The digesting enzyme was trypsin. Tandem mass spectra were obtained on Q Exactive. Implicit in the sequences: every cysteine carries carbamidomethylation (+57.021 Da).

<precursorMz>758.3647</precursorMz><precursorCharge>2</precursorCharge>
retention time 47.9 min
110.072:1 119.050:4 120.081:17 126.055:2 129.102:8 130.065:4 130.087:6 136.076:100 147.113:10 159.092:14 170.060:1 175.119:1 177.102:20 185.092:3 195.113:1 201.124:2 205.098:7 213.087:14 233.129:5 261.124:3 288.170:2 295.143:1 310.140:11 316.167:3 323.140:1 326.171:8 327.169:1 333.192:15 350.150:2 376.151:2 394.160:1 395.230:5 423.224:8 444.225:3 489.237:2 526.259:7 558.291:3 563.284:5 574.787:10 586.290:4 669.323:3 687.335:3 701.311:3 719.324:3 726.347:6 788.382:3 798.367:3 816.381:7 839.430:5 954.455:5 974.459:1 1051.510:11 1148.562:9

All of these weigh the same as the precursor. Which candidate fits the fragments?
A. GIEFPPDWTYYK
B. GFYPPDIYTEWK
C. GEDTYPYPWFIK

The answer is B. How many b and y ions match? 1 for A, 11 for B and 1 for C.

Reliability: almost certain
Ion assignments: immonium F 120.081 | y1-H2O 129.102 | y1-NH3 130.087 | immonium Y 136.076 | y1 147.113 | immonium W 159.092 | a2 177.102 | int(PD-CO) 185.092 | int(PP) 195.113 | b2 205.098 | int(PD) 213.087 | int(YP-CO) 233.129 | int(YP) 261.124 | int(PPD) 310.140 | y2-NH3 316.167 | int(PDI) 326.171 | y2 333.192 | b3-H2O 350.150 | int(YTE-H2O) 376.151 | int(YTE) 394.160 | int(PPDI) 423.224 | y3-H2O 444.225 | int(PDIY) 489.237 | y8 2+ 526.259 | y4 563.284 | y9 2+ 574.787 | int(PPDIY) 586.290 | int(PPDIYT) 687.335 | int(PDIYTE) 719.324 | y5 726.347 | y6 839.430 | y7 954.455 | y8 1051.510 | y9 1148.562